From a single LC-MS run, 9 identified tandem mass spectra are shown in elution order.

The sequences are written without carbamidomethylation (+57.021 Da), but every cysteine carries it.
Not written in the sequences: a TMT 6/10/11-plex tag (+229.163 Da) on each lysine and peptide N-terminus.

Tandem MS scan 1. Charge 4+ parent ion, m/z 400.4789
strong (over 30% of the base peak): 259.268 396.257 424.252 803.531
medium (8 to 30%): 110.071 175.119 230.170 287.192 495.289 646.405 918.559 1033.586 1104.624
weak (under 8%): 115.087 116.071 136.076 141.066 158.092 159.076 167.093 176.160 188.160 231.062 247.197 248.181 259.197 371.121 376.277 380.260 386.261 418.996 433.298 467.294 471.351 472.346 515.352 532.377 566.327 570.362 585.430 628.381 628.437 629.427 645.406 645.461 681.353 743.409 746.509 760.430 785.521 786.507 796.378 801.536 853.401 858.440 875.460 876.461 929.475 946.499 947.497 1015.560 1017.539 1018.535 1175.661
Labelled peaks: 175.119 [y(1)], 532.377 [y(2)], 645.461 [y(3)], 746.509 [y(4)], 803.531 [y(5)], 918.559 [y(6)], 1033.586 [y(7)], 1104.624 [y(8)], 1175.661 [y(9)], 287.192 [b(1)], 424.252 [b(2)], 495.289 [b(3)], 566.327 [b(4)], 681.353 [b(5)], 796.378 [b(6)], 853.401 [b(7)], 158.092 [y(1)-NH3], 515.352 [y(2)-NH3], 628.437 [y(3)-NH3], 785.521 [y(5)-H2O], 786.507 [y(5)-NH3], 259.197 [a(1)], 396.257 [a(2)], 467.294 [a(3)], 141.066 [int. GT-H2O], 159.076 [int. GT], 231.062 [int. DD], 471.351 [int. LK], 110.071 [H immonium], 230.170 [cleaved tag]
Interpretation: GHAADDGTLKR 99%
Modified residues: only the fixed ones
Mass error: -4.8 ppm
Share of listed intensity explained: 75%
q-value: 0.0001
Residues whose order the peaks leave open: none

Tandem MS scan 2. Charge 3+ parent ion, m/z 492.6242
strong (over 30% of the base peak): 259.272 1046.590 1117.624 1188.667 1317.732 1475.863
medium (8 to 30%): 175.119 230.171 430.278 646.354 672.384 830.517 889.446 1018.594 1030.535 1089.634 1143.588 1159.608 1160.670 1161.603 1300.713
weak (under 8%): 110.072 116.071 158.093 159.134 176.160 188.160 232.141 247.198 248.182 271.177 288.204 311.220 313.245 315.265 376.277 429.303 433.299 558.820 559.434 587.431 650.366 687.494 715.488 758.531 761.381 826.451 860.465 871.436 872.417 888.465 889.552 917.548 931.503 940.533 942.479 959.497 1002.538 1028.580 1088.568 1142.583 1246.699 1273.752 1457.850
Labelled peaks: 175.119 [y(1)], 288.204 [y(2)], 430.278 [y(4)], 646.354 [y(6)], 761.381 [y(7)], 889.446 [y(8)], 587.431 [b(1)], 715.488 [b(2)], 830.517 [b(3)], 917.548 [b(4)], 1046.590 [b(5)], 1117.624 [b(6)], 1188.667 [b(7)], 158.093 [y(1)-NH3], 271.177 [y(2)-NH3], 871.436 [y(8)-H2O], 872.417 [y(8)-NH3], 1028.580 [b(5)-H2O], 559.434 [a(1)], 687.494 [a(2)], 889.552 [a(4)], 1018.594 [a(5)], 1089.634 [a(6)], 1160.670 [a(7)], 1475.863 [prec], 230.171 [cleaved tag]
Interpretation: KQDSEAAIR 99%
Modified residues: only the fixed ones
Mass error: -0.1 ppm
Share of listed intensity explained: 55%
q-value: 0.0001
Residues whose order the peaks leave open: none

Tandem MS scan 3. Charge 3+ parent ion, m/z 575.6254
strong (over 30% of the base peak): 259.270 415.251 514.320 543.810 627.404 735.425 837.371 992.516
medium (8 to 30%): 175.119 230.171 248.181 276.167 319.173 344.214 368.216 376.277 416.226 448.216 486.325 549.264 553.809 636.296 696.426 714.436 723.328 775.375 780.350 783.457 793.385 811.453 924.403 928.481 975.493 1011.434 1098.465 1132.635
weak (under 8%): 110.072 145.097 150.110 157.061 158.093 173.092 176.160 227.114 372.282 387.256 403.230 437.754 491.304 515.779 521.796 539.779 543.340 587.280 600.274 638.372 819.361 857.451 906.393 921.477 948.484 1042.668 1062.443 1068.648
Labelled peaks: 175.119 [y(1)], 319.173 [y(3)], 448.216 [y(4)], 549.264 [y(5)], 636.296 [y(6)], 723.328 [y(7)], 780.350 [y(8)], 837.371 [y(9)], 924.403 [y(10)], 1011.434 [y(11)], 1098.465 [y(12)], 344.214 [b(1)], 415.251 [b(2)], 514.320 [b(3)], 627.404 [b(4)], 714.436 [b(5)], 158.093 [y(1)-NH3], 819.361 [y(9)-H2O], 906.393 [y(10)-H2O], 696.426 [b(5)-H2O], 783.457 [b(6)-H2O], 387.256 [a(2)], 486.325 [a(3)], 230.171 [cleaved tag]
Interpretation: NAVISSSGGSSTEGSR 99%
Modified residues: only the fixed ones
Mass error: +0.2 ppm
Share of listed intensity explained: 46%
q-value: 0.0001
Residues whose order the peaks leave open: G14-S15

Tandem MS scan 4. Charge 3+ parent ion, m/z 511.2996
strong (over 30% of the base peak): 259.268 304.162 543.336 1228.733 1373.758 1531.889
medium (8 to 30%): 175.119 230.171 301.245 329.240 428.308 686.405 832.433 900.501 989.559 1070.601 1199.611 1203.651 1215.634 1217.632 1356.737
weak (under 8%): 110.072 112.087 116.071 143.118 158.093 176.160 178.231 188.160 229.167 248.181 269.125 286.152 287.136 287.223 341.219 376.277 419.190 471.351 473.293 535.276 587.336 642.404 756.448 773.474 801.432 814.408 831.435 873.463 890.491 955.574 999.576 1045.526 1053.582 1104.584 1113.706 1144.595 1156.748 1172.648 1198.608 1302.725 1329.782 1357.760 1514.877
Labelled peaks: 175.119 [y(1)], 304.162 [y(2)], 419.190 [y(3)], 890.491 [y(5)], 989.559 [y(6)], 1104.584 [y(7)], 1203.651 [y(8)], 329.240 [b(1)], 428.308 [b(2)], 543.336 [b(3)], 642.404 [b(4)], 756.448 [b(5)], 1113.706 [b(6)], 1228.733 [b(7)], 158.093 [y(1)-NH3], 286.152 [y(2)-H2O], 287.136 [y(2)-NH3], 873.463 [y(5)-NH3], 301.245 [a(1)], 1531.889 [prec], 473.293 [int. KD], 587.336 [int. NKD], 686.405 [int. DVNK], 112.087 [R-NH3 immonium], 230.171 [cleaved tag]
Interpretation: VVDVNKDER 99%
Modified residues: only the fixed ones
Mass error: -0.1 ppm
Share of listed intensity explained: 55%
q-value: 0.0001
Residues whose order the peaks leave open: none

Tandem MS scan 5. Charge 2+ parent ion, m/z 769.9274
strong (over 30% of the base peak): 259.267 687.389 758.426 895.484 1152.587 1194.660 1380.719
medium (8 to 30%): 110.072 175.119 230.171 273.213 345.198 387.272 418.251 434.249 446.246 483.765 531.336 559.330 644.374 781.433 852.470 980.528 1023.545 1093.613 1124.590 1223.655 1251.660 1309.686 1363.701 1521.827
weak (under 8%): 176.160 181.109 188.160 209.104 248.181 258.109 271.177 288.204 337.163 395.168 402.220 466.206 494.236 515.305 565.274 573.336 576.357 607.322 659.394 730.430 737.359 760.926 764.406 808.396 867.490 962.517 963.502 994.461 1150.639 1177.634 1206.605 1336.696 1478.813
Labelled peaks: 175.119 [y(1)], 288.204 [y(2)], 387.272 [y(3)], 573.336 [y(5)], 644.374 [y(6)], 781.433 [y(7)], 852.470 [y(8)], 980.528 [y(9)], 1093.613 [y(10)], 1194.660 [y(11)], 345.198 [b(1)], 446.246 [b(2)], 559.330 [b(3)], 687.389 [b(4)], 758.426 [b(5)], 895.484 [b(6)], 483.765 [b(7)++], 1023.545 [b(8)], 1152.587 [b(9)], 1251.660 [b(10)], 271.177 [y(2)-NH3], 764.406 [y(7)-NH3], 962.517 [y(9)-H2O], 963.502 [y(9)-NH3], 1177.634 [y(11)-NH3], 418.251 [a(2)], 531.336 [a(3)], 659.394 [a(4)], 730.430 [a(5)], 867.490 [a(6)], 1124.590 [a(9)], 1223.655 [a(10)], 760.926 [prec-H2O++], 181.109 [int. AH-CO], 209.104 [int. AH], 258.109 [int. AGE], 337.163 [int. QAH], 395.168 [int. HAGE], 110.072 [H immonium], 230.171 [cleaved tag]
Interpretation: DTIQAHAGEVLR 99%
Modified residues: only the fixed ones
Mass error: -0.8 ppm
Share of listed intensity explained: 67%
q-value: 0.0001
Residues whose order the peaks leave open: none

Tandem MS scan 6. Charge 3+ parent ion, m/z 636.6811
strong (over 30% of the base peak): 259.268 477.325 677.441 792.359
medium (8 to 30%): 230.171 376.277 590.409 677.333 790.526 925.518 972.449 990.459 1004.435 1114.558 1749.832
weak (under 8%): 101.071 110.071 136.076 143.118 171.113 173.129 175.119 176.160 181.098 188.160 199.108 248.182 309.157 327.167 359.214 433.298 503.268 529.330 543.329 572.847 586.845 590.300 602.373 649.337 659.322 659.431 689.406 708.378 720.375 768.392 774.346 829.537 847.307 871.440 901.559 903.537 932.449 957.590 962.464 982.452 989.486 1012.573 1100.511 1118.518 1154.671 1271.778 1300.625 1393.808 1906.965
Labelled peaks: 376.277 [y(1)], 477.325 [y(2)], 590.409 [y(3)], 677.441 [y(4)], 790.526 [y(5)], 359.214 [b(1)], 503.268 [b(3)], 590.300 [b(4)], 677.333 [b(5)], 792.359 [b(6)], 990.459 [b(8)], 1118.518 [b(9)], 659.431 [y(4)-H2O], 901.559 [y(6)-NH3], 659.322 [b(5)-H2O], 774.346 [b(6)-H2O], 972.449 [b(8)-H2O], 1100.511 [b(9)-H2O], 1300.625 [b(11)-H2O], 649.337 [a(5)], 962.464 [a(8)], 171.113 [int. PT-CO], 181.098 [int. PT-H2O], 199.108 [int. PT], 309.157 [int. PTQ-H2O], 327.167 [int. PTQ], 101.071 [Q immonium], 230.171 [cleaved tag]
Interpretation: EGSSSDPTQLSITK 99%
Modified residues: only the fixed ones
Mass error: -2.0 ppm
Share of listed intensity explained: 58%
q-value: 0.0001
Residues whose order the peaks leave open: G2-S3, P7-T8

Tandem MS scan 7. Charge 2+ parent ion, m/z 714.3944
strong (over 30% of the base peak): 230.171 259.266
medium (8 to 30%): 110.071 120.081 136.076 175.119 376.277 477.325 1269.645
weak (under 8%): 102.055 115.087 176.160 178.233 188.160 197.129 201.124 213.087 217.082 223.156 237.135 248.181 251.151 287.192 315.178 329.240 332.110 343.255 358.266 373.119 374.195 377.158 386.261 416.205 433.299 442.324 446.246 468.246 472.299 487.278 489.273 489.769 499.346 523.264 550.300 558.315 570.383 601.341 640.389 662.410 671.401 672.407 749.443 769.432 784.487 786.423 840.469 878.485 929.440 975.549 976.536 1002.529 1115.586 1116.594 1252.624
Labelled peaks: 175.119 [y(1)], 550.300 [y(4)], 929.440 [y(7)], 287.192 [b(1)], 386.261 [b(2)], 499.346 [b(3)], 662.410 [b(4)], 749.443 [b(5)], 878.485 [b(6)], 358.266 [a(2)], 102.055 [E immonium], 120.081 [F immonium], 136.076 [Y immonium], 230.171 [cleaved tag]
Interpretation: GVIYSEFIDR 90%
Modified residues: only the fixed ones
Mass error: +5.8 ppm
Share of listed intensity explained: 24%
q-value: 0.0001
Residues whose order the peaks leave open: F7-D9

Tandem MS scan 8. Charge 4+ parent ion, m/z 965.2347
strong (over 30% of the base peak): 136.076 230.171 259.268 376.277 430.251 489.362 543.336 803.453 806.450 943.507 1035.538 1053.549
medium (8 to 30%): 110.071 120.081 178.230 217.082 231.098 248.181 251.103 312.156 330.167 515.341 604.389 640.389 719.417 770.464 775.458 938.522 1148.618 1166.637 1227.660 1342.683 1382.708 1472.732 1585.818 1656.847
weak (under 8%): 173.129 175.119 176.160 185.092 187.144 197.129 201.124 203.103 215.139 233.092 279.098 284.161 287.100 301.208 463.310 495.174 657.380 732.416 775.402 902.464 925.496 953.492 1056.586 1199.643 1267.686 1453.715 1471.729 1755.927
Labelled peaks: 376.277 [y(1)], 489.362 [y(2)], 604.389 [y(3)], 719.417 [y(4)], 806.450 [y(5)], 943.507 [y(6)], 1056.586 [y(7)], 1227.660 [y(9)], 301.208 [b(1)], 430.251 [b(2)], 543.336 [b(3)], 640.389 [b(4)], 803.453 [b(5)], 1053.549 [b(7)], 1166.637 [b(8)], 1267.686 [b(9)], 1382.708 [b(10)], 925.496 [y(6)-H2O], 1453.715 [y(11)-NH3], 1035.538 [b(7)-H2O], 1148.618 [b(8)-H2O], 515.341 [a(3)], 775.458 [a(5)], 173.129 [int. SL-CO], 187.144 [int. LT-CO], 197.129 [int. LT-H2O], 201.124 [int. SL], 203.103 [int. TE-CO], 215.139 [int. LT], 217.082 [int. TD], 231.098 [int. TE], 233.092 [int. YS-H2O], 251.103 [int. YS], 279.098 [int. DY], 312.156 [int. LTD-H2O], 330.167 [int. LTD], 495.174 [int. TDYD], 110.071 [H immonium], 136.076 [Y immonium], 230.171 [cleaved tag]
Interpretation: AELPYYSLTDYDTLTEVALENGNIHSDDLK 90%
Modified residues: only the fixed ones
Mass error: -5.3 ppm
Share of listed intensity explained: 74%
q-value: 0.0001
Residues whose order the peaks leave open: Y6-S7, Y11-N21, G22-N23

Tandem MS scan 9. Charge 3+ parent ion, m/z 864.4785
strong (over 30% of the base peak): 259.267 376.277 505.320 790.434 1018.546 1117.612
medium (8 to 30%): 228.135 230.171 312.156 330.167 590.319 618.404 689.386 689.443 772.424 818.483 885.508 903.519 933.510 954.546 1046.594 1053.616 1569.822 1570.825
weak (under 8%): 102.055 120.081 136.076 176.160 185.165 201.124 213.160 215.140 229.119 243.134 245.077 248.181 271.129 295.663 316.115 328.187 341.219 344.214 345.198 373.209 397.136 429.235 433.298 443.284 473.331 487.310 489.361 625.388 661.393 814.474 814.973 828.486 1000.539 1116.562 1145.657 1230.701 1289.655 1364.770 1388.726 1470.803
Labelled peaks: 376.277 [y(1)], 505.320 [y(2)], 618.404 [y(3)], 689.443 [y(4)], 818.483 [y(5)], 933.510 [y(6)], 1046.594 [y(7)], 1145.657 [y(8)], 344.214 [b(1)], 443.284 [b(2)], 590.319 [b(3)], 689.386 [b(4)], 790.434 [b(5)], 903.519 [b(6)], 1018.546 [b(7)], 1117.612 [b(8)], 1230.701 [b(9)], 487.310 [y(2)-H2O], 625.388 [b(4)-CH4SO], 772.424 [b(5)-H2O], 885.508 [b(6)-H2O], 954.546 [b(7)-CH4SO], 1000.539 [b(7)-H2O], 1053.616 [b(8)-CH4SO], 661.393 [a(4)], 185.165 [int. VL-CO], 201.124 [int. VT], 213.160 [int. VL], 215.140 [int. TL], 229.119 [int. LD], 243.134 [int. LE], 245.077 [int. DE], 312.156 [int. TLD-H2O], 316.115 [int. DEA], 328.187 [int. LDV], 330.167 [int. TLD], 429.235 [int. VTLD], 102.055 [E immonium], 230.171 [cleaved tag]
Interpretation: NVM[Oxidation]VTLDVLESVIDEAIEK 99%
Modified residues: oxidation on M3
Mass error: -1.7 ppm
Share of listed intensity explained: 78%
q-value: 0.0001
Residues whose order the peaks leave open: E10-S11

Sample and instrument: organism=Bacillus subtilis PY79. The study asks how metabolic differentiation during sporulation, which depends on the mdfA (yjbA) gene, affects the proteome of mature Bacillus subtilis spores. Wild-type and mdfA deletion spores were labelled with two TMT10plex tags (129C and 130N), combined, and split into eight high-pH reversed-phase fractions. Recorded for this sample: strain: PY79; material: mature spores; extract: high pH reversed-phase peptide fraction; fraction: 3. Protease: trypsin. Mass spectrometer used: Orbitrap Fusion.